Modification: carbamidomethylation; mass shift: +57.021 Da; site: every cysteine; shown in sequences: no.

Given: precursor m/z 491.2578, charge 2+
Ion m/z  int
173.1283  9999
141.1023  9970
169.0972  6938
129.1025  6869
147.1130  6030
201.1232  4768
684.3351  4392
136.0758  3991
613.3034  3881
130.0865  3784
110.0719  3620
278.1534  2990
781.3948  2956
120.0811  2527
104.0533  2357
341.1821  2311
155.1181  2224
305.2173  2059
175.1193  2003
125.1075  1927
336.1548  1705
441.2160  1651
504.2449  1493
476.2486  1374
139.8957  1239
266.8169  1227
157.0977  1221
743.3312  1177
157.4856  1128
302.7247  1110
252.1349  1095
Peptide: LSPATAYMK
Estimated probability: 0.99
Precursor error: +1.0 ppm
Share of listed intensity explained: 76%
Backbone bonds with an ion: 6 of 8
Order taken from the database: L1-S2, T5-A6
Peak labels: 147.1130 [y(1) +K], 278.1534 [y(2) +M], 441.2160 [y(3) +Y], 613.3034 [y(5) +TA], 684.3351 [y(6) +A], 781.3948 [y(7) +P], 201.1232 [b(2) +LS], 129.1025 [y(1)-18], 130.0865 [y(1)-17], 173.1283 [a(2)], 141.1023 [int PA-28], 169.0972 [int PA], 336.1548 [int TAY], 341.1821 [int PATA], 504.2449 [int PATAY], 104.0533 [Imm-M], 136.0758 [Imm-Y]

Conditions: Species: Cupriavidus necator H16. Sample details: strain: Re2058/pCB113 (derived from H16); material: promoter pull-down eluate from crude protein extract; medium: mineral salts medium with canola oil and urea; treatment: promoter DNA pull-down. Protein digestion was performed with trypsin. Spectrometer: Q Exactive HF. Fragment m/z values are singly charged equivalents where a charge could be assigned, and as recorded otherwise.